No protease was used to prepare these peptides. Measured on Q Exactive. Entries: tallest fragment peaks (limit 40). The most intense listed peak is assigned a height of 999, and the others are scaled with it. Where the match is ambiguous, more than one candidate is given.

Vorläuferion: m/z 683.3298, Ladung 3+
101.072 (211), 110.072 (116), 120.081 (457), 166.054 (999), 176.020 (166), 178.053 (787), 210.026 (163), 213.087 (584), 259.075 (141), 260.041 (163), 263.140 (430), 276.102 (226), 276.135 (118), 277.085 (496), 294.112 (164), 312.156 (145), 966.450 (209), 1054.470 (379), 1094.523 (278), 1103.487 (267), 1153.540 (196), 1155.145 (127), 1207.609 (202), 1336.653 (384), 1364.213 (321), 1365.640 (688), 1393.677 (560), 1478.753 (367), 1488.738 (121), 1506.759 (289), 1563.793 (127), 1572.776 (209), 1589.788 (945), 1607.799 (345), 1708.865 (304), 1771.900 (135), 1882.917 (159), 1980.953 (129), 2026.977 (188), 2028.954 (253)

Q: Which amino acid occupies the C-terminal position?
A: Methionine, i.e. M.

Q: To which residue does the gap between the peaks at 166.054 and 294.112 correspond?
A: The separation is 128.058, consistent with glutamine (Q) at residue mass 128.059.

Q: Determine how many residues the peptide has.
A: Peptide length = 17 residues.

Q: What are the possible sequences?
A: DTQEKLNHQLEGLTFQM(ox) - 99%

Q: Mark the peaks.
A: 101.072 imm Q, 110.072 imm H, 120.081 imm F, 166.054 y1+, 276.102 y2-H2O+, 276.135 internal FQ, 277.085 y2-NH3+, 294.112 y2+, 1094.523 b9+, 1207.609 b10+, 1336.653 b11+, 1393.677 b12+, 1478.753 a13+, 1488.738 b13-H2O+, 1506.759 b13+, 1589.788 b14-H2O+, 1607.799 b14+, 1882.917 b16+

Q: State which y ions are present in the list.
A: y1 and y2.